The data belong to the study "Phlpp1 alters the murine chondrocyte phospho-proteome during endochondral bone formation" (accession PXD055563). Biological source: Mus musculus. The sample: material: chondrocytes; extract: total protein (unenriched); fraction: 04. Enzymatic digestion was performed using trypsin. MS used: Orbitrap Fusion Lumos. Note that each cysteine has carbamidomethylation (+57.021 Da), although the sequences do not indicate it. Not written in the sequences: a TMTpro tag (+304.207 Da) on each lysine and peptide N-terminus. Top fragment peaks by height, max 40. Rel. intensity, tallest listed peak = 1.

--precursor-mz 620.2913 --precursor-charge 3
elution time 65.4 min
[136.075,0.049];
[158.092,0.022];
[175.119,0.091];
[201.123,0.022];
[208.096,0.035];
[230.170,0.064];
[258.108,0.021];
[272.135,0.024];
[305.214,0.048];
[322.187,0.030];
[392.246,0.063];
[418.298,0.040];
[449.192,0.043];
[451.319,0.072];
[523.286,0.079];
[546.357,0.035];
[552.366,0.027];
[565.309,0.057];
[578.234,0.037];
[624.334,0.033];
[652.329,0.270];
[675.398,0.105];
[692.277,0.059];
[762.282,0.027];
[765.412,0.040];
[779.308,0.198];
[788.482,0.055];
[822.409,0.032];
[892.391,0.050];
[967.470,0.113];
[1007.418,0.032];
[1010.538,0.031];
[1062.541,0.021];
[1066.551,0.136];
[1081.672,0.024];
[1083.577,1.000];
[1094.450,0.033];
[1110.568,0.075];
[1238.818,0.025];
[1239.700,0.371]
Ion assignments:
y1: 175.119
y3: 449.192
y4: 578.234
y5: 692.277
y6: 779.308
y7: 892.391
y8: 1007.418
y9: 1094.450
b1: 392.246
b2: 523.286
b3: 652.329
b4: 765.412
b6: 967.470
y1-NH3: 158.092
y6-NH3: 762.282
b7-H2O: 1062.541
a3: 624.334
intact tag: 305.214
Call: SMELSDISNENCR
Confidence in the match: almost certain, 99%
Competing matches: n/a
Elemental formula: C67[13C]7H124N20[15N]2O29S2; Share of listed intensity explained: 35%; Measured neutral mass: 1857.852 Da
Another precursor seems to contribute: LQEIYNR (2+, m/z 620.35): b2 546.357, y4 565.309, b3 675.398, b4 788.482, y6 822.409